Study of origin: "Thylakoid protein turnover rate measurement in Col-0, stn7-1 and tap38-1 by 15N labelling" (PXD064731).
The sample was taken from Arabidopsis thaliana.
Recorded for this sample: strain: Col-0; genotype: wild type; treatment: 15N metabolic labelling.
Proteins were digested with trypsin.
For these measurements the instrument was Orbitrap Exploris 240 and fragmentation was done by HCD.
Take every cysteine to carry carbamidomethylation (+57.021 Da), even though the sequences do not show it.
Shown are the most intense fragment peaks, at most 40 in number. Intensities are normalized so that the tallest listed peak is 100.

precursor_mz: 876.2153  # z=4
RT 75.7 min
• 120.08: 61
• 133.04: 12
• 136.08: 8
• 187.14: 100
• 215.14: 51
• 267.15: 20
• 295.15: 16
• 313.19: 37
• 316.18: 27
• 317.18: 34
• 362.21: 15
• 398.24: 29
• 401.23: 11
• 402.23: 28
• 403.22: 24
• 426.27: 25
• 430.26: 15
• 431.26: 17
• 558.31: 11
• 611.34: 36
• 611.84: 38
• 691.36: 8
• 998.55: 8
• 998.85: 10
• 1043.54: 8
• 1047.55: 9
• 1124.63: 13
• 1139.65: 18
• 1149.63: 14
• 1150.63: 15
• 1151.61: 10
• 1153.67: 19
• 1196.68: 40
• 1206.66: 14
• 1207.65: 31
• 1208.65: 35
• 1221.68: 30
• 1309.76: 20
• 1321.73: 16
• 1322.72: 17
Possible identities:
1) TLFFLSDDSTLRPVAIELTCPPNINKPQWK at M+1 - 0.40
2) anything else - 0.60
Observed mass: 3500.832 Da (M+1 peak)
Marked peaks: 120.08 (Imm-F), 133.04 (Imm-C(cam)), 187.14 (a2), 215.14 (b2), 362.21 (b3), 558.31 (y4), 611.34 (y10(2+)), 611.84 (y10(2+) iso1), 691.36 (y11(2+)), 1124.63 (y9), 1221.68 (y10)